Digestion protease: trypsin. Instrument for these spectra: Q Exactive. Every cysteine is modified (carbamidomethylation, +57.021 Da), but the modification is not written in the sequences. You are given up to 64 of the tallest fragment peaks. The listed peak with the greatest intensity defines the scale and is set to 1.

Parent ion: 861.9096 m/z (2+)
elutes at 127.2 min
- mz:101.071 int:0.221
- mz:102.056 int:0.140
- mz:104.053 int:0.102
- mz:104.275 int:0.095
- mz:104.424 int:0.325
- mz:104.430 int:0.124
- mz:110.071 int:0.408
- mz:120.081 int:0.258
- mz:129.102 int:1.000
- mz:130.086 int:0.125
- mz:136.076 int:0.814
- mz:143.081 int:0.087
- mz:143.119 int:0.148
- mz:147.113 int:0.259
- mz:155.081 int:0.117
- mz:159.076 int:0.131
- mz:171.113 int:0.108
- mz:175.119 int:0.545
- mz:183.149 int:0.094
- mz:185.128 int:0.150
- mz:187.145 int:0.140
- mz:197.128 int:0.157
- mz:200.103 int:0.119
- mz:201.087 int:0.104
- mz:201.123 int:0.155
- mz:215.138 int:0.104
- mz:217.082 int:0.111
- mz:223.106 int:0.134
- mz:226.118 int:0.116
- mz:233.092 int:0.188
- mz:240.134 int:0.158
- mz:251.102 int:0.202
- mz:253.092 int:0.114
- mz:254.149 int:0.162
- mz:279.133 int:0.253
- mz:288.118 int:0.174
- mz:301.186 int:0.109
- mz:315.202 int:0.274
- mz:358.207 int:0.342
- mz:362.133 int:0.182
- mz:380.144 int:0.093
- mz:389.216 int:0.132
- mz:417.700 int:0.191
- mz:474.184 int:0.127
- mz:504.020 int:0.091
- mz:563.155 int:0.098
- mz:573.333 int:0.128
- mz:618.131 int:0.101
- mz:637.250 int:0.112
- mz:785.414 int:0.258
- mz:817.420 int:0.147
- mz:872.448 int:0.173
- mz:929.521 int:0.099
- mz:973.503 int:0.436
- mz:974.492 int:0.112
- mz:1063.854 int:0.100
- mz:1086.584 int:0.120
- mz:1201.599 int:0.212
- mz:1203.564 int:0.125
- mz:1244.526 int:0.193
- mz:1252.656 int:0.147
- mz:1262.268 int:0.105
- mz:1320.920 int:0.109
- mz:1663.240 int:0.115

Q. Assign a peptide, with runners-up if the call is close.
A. YSEAADITSPDALNGAK, 99%

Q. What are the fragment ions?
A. y1 147.11 | y4 389.22 | y6 573.33 | y8 785.41 | y9 872.45 | y10 973.50 | y11 1086.58 | y12 1201.60 | b2 251.10 | b3 380.14 | b6 637.25 | y1-H2O 129.10 | y1-NH3 130.09 | y2-NH3 201.12 | b2-H2O 233.09 | b3-H2O 362.13 | a2 223.11 | SEA internal 288.12 | Imm-E 102.06 | Imm-Y 136.08

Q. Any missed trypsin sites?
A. There are none.